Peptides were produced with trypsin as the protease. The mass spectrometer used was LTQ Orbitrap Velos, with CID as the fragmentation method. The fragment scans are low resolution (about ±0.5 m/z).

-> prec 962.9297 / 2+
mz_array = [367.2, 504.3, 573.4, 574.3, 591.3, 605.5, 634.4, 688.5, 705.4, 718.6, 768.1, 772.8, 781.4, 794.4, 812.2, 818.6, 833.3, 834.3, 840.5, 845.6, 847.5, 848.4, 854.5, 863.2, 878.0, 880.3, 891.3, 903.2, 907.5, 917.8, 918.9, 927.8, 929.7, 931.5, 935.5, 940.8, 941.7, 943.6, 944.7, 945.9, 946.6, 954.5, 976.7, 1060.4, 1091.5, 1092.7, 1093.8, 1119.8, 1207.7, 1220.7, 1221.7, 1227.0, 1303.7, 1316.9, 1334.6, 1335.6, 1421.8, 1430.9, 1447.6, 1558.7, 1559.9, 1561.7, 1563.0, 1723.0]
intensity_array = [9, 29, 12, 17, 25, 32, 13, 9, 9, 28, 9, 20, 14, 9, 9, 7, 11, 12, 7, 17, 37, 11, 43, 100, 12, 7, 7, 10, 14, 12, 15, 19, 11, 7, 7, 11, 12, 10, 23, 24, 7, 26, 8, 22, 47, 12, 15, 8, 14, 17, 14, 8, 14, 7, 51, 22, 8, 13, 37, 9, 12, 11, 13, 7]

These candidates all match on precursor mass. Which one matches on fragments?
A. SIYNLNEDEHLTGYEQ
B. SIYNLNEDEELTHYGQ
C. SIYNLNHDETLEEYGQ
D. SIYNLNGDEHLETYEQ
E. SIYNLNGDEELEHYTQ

Candidate B, SIYNLNEDEELTHYGQ. How many b and y ions match? 13 for A, 20 for B, 11 for C, 9 for D and 9 for E.

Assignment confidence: 0.99
Explained peaks: 367.2: y3, 504.3: y4, 605.5: y5, 718.6: y6, 847.5: y7, 976.7: y8, 1091.5: y9, 1220.7: y10, 1334.6: y11, 1447.6: y12, 1561.7: y13, 781.4: y13²⁺, 863.2: y14²⁺, 591.3: b5, 705.4: b6, 834.3: b7, 1207.7: b10, 1421.8: b12, 1558.7: b13, 573.4: b5-H2O, 574.3: b5-NH3, 688.5: b6-NH3, 931.5: b8-H2O, 1060.4: b9-H2O, 1303.7: b11-NH3, 848.4: y7 isotope, 1092.7: y9 isotope, 1221.7: y10 isotope, 1335.6: y11 isotope